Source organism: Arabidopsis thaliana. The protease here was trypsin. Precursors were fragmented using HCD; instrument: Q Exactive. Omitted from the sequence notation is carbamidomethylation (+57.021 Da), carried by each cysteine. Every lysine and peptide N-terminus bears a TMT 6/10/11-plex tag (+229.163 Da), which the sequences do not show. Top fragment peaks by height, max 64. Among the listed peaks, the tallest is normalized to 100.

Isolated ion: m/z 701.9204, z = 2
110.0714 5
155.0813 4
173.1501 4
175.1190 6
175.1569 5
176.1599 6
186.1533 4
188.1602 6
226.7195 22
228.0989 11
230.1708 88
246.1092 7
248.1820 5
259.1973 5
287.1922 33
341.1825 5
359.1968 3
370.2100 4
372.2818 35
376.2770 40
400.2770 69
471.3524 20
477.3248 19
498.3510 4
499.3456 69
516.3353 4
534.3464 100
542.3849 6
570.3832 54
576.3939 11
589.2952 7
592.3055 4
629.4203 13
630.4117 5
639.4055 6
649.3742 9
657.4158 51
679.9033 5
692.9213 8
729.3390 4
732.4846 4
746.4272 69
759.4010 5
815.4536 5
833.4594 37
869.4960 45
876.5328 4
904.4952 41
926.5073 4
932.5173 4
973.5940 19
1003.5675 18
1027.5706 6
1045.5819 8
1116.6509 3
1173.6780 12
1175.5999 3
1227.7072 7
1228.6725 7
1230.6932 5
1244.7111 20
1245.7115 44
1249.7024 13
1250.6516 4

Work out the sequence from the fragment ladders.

In neutral form, the 2+ precursor at m/z 701.9204 has a mass of 1401.826 Da.

y ladder, starting at 19.018 for water plus a proton, read from the C-terminus:
y1 376.2770: +357.2592 = K(+229.16)
y2 477.3248: +101.0478 = T
y3 534.3464: +57.0216 = G
y4 649.3742: +115.0278 = D
y5 746.4272: +97.0530 = P
y6 833.4594: +87.0322 = S
y7 904.4952: +71.0358 = A
y8 1003.5675: +99.0723 = V
y9 1116.6509: +113.0834 = L/I
From the last y ion to the intact peptide (MH+): 286.18 = G with the terminal +229.16

b series | from N-terminus | start H+ (1.007):
b1 287.1922: +286.1849 = G with the terminal +229.16
b2 400.2770: +113.0848 = L/I
b3 499.3456: +99.0686 = V
b4 570.3832: +71.0376 = A
b5 657.4158: +87.0326 = S
b7 869.4960: +212.0802 = a gap, perhaps D + P
b9 1027.5706: +158.0746 = a gap, perhaps A + S, or G + T
(MH+ - H2O) less the final b ion: 357.25 = K(+229.16)

GLVASPDGTK, calculated mass 1401.823 Da, is the peptide that was matched. The ladders do not distinguish L from I.

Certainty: 0.90
Annotation: 376.2770 y1+; 477.3248 y2+; 534.3464 y3+; 649.3742 y4+; 746.4272 y5+; 833.4594 y6+; 904.4952 y7+; 1003.5675 y8+; 1116.6509 y9+; 287.1922 b1+; 400.2770 b2+; 499.3456 b3+; 570.3832 b4+; 657.4158 b5+; 869.4960 b7+; 1027.5706 b9+; 516.3353 y3-H2O+; 815.4536 y6-H2O+; 639.4055 b5-H2O+; 259.1973 a1+; 372.2818 a2+; 471.3524 a3+; 542.3849 a4+; 629.4203 a5+; 692.9213 prec-H2O++; 230.1708 cleaved tag